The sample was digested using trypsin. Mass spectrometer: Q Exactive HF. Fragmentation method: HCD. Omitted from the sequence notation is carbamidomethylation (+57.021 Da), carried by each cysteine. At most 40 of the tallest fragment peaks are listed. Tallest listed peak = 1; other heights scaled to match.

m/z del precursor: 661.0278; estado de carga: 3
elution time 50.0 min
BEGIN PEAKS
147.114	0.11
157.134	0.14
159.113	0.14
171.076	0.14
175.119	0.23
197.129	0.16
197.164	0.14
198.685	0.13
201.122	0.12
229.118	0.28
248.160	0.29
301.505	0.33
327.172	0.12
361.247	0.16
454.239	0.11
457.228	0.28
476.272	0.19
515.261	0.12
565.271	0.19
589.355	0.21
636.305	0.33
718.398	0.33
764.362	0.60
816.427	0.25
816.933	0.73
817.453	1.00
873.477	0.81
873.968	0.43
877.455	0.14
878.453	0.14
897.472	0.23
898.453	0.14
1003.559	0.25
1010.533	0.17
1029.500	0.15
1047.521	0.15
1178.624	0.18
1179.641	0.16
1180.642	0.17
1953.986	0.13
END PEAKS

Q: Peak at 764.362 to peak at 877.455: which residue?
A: The residue matching the gap of 113.093 is leucine or isoleucine (L/I), residue mass 113.084.

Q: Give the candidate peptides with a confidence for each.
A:
#1 ALHDQAQLTSVVEIDITK	confident, 99%

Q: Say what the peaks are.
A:
* 147.11 = y1
* 157.13 = a2
* 201.12 = int VE-CO
* 229.12 = int VE
* 248.16 = y2
* 361.25 = y3
* 457.23 = int VEID
* 476.27 = y4
* 565.27 = b5
* 589.36 = y5
* 636.31 = b6
* 718.40 = y6
* 764.36 = b7
* 817.45 = y7
* 877.46 = b8
* 878.45 = b8 iso1
* 1003.56 = y9
* 1047.52 = b10-H2O